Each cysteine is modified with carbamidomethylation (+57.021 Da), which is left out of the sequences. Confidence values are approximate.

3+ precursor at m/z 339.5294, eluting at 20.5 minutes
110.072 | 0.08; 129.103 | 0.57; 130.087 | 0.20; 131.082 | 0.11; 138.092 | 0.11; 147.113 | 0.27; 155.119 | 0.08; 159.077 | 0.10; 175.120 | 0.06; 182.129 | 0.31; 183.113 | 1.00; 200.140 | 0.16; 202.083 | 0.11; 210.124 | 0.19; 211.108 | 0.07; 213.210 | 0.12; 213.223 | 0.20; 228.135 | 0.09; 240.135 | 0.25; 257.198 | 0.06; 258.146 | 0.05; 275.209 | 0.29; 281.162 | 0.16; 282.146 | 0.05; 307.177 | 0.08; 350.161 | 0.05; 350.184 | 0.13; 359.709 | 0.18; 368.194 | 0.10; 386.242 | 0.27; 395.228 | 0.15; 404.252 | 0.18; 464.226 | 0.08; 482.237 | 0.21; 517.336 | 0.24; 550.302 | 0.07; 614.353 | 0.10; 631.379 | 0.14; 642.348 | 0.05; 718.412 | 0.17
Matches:
#1 QVASNLEKK (confidence 0.99)
Mods: none
Elemental formula: C43H77N13O15
Calculated mass: 1015.5662 Da
Precursor mass error: +0.2 ppm
Cleavages seen: 7 of 8
Protein match: Myosin-10 (MYH10, P35580)
Location: 1441-1449
Organism: Homo sapiens
Measured neutral mass: 1015.566 Da
Residues whose order the peaks leave open: Q1-V2
Fragment annotation: {"y1-H2O": 129.103, "y1-NH3": 130.087, "AS-CO internal": 131.082, "y1": 147.113, "AS internal": 159.077, "a2": 200.140, "SN internal": 202.083, "b2-H2O": 210.124, "b2-NH3": 211.108, "b2": 228.135, "EK-H2O internal": 240.135, "y2-H2O": 257.198, "EK internal": 258.146, "y2": 275.209, "b3-H2O": 281.162, "b3-NH3": 282.146, "y6 2+": 359.709, "b4-H2O": 368.194, "y3-H2O": 386.242, "y7 2+": 395.228, "y3": 404.252, "b5-H2O": 482.237, "y4": 517.336, "y5-NH3": 614.353, "y5": 631.379, "y6": 718.412}

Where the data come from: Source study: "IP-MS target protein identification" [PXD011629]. Sample conditions: material: SDS-PAGE gel band of immunoprecipitate; treatment: immunoprecipitation with monoclonal antibody; extract: antibody pull-down, in-gel digest. Digestion of the proteins employed trypsin. Fragmentation was carried out by HCD.